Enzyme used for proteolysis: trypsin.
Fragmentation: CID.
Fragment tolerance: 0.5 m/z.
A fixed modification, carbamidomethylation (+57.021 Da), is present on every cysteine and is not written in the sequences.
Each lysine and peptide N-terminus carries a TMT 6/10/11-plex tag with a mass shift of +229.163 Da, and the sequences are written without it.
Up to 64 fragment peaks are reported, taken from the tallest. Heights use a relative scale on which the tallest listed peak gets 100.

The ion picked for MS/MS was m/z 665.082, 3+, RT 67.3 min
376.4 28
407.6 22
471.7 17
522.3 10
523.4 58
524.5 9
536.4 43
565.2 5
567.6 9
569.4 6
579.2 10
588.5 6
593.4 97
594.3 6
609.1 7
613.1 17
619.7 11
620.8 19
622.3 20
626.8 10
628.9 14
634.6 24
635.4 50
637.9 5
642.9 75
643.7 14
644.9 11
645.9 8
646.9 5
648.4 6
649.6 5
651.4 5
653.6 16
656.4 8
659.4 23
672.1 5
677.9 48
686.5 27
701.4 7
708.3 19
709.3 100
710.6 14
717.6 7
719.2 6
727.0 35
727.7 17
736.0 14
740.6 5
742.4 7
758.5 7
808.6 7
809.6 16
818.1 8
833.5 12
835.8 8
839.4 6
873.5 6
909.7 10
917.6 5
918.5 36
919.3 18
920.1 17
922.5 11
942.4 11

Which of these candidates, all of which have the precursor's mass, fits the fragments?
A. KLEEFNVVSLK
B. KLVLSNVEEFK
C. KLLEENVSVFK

Selected: C, KLLEENVSVFK. The matched b and y ions number 4 for A, 5 for B and 16 for C.

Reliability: very strong
Peak identities:
- 376.4: y1
- 523.4: y2
- 622.3: y3
- 709.3: y4
- 808.6: y5
- 922.5: y6
- 407.6: b3²⁺
- 471.7: b4²⁺
- 536.4: b5²⁺
- 593.4: b6²⁺
- 642.9: b7²⁺
- 686.5: b8²⁺
- 736.0: b9²⁺
- 809.6: b10²⁺
- 727.0: b9-H2O²⁺
- 659.4: precursor-H2O³⁺
- 524.5: y2 isotope